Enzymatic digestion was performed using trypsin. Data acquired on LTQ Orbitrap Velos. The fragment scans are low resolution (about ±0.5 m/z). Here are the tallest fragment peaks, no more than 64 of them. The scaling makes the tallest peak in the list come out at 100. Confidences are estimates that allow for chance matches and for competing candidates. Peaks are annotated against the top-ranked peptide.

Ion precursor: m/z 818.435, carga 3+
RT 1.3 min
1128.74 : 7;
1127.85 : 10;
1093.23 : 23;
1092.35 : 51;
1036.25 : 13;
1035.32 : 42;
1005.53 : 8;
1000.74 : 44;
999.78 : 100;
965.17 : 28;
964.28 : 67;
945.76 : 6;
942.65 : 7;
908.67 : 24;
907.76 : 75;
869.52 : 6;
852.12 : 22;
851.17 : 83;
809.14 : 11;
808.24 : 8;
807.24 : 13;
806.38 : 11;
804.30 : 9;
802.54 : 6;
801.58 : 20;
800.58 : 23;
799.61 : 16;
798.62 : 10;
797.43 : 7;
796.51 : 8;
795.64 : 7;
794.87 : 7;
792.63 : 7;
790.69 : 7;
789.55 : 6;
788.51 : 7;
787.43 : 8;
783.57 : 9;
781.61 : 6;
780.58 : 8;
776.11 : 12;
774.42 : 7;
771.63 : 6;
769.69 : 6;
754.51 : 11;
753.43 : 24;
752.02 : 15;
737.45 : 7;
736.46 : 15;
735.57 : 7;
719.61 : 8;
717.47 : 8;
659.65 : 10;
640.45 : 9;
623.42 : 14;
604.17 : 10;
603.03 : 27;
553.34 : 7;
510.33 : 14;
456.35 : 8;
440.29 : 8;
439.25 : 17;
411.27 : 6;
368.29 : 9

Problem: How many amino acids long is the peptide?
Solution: 24 amino acid residues.

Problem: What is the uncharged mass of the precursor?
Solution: From (m/z − 1.00728) × 3 we get 2452.283 Da.

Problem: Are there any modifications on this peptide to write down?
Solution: None to report.

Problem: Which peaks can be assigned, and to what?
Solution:
- 553.34: y4
- 603.03: y10^2
- 907.76: y16^2
- 964.28: y17^2
- 999.78: y18^2
- 1035.32: y19^2
- 1092.35: y20^2
- 1127.85: y21^2
- 456.35: b6
- 640.45: b8
- 796.51: a10
- 736.46: b9-NH3 or y6-NH3
- 753.43: y6 or b9
- 806.38: b10-H2O or y14-H2O^2
- 851.17: y15^2 or b18^2

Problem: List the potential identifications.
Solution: AGAANAALLAAQILAQHDAELHQR (99%)